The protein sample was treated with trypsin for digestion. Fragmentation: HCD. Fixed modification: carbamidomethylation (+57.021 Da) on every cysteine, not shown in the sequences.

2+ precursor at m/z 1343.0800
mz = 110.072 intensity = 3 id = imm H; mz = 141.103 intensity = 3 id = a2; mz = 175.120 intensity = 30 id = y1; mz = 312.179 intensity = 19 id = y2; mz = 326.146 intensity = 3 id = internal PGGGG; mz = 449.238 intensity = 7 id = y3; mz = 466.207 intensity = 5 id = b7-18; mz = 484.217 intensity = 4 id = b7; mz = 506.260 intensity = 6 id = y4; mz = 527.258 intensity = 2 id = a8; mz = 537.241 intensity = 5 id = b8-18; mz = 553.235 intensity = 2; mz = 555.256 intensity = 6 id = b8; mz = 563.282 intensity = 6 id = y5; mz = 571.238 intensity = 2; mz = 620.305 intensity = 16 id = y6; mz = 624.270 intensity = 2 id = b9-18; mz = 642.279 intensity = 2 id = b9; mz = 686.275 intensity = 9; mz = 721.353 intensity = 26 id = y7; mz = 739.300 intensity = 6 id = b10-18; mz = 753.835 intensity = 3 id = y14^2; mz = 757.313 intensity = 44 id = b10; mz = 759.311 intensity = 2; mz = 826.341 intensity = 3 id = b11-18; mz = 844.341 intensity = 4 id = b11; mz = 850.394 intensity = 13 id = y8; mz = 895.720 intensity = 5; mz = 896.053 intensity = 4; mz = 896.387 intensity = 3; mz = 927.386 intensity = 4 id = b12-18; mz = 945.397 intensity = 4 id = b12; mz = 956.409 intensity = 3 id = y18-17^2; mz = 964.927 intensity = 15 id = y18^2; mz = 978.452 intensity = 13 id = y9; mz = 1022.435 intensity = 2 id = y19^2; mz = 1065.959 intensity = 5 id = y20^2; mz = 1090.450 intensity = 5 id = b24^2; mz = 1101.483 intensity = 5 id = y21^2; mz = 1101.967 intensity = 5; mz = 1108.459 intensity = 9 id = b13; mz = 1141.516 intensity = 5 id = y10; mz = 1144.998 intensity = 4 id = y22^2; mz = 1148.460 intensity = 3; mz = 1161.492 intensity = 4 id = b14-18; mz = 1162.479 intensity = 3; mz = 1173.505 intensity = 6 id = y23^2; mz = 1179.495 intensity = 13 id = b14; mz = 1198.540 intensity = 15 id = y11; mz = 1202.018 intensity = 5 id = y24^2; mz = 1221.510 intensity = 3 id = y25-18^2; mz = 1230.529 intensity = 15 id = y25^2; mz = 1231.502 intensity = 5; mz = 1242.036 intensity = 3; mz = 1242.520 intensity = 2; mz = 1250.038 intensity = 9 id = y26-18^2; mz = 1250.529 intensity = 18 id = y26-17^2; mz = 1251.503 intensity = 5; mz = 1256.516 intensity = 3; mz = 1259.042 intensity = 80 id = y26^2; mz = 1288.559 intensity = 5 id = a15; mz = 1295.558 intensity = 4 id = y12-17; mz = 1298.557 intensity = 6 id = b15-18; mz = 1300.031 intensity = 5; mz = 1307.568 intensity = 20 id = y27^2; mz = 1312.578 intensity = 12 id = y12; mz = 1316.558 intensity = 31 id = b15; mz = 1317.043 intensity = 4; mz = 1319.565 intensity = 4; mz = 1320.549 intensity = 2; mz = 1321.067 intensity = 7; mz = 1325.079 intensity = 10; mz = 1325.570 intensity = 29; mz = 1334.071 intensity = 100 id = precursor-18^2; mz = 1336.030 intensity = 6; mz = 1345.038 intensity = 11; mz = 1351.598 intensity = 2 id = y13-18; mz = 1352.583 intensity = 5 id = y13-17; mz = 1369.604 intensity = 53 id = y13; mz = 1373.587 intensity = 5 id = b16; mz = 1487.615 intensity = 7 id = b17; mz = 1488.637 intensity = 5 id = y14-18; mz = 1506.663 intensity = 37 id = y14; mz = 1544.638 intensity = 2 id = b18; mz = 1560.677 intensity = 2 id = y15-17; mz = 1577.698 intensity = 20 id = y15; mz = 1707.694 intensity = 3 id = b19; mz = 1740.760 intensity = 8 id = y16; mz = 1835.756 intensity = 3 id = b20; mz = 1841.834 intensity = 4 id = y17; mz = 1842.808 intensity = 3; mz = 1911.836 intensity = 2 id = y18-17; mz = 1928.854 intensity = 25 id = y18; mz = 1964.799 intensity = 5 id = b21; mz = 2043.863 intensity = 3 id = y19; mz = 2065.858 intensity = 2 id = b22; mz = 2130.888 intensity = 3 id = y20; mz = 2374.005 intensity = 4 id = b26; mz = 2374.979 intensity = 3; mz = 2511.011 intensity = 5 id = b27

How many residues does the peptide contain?
Residue count: 28.

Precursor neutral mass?
Evaluating 2 × (m/z − 1.00728) gives 2684.145 Da.

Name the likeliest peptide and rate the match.
APGGGGSASDSTYAHGNGYQETGGGHHR
Assignment confidence: 0.99
Lower-ranked matches: none

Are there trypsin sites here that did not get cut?
No.

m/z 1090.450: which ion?
m/z 1090.450 is identified as b24^2, representing the first 24 residues (APGGGGSASDSTYAHGNGYQETGG), charge 2+.

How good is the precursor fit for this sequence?
Computed m/z 1343.0747, giving +4.0 ppm error.

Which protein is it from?
E3 ubiquitin-protein ligase ZNRF1 (ZNRF1, Q8ND25), residues 85 to 112.